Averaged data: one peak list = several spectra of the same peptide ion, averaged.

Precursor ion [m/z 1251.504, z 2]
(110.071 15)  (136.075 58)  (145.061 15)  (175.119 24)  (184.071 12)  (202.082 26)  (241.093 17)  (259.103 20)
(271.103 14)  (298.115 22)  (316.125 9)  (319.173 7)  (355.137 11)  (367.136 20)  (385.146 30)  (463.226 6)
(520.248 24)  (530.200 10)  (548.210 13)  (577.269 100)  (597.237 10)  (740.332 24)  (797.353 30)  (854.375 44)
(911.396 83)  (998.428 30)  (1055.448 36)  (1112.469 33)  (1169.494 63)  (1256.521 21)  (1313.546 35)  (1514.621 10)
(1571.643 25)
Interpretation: GGHSGGSGGNYGGGSGSGGGSGGGYGGGSGSR (very strong, 99%)
Formula: C95H140N38O43; Calculated mass: 2500.9936 Da; Explained intensity: 85%; Protein match: Keratin, type I cytoskeletal 9 (KRT9, P35527); Location: 548-579; Stretches of unproven order: G1-G8, G9-Y11, G13-S15, G28-S29, G30-S31
Assignments: y1 = 175.119, y3 = 319.173, y5 = 463.226, y6 = 520.248, y7 = 577.269, y8 = 740.332, y9 = 797.353, y10 = 854.375, y11 = 911.396, y12 = 998.428, y13 = 1055.448, y14 = 1112.469, y15 = 1169.494, y16 = 1256.521, y17 = 1313.546, y20 = 1514.621, y21 = 1571.643, b8 = 597.237, int. SG = 145.061, int. SGG-H2O = 184.071, int. SGG = 202.082, int. GGSG = 259.103, int. SGGN = 316.125, imm(H) = 110.071, imm(Y) = 136.075

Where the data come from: The origin of the sample is Homo sapiens. Fragmentation method: HCD.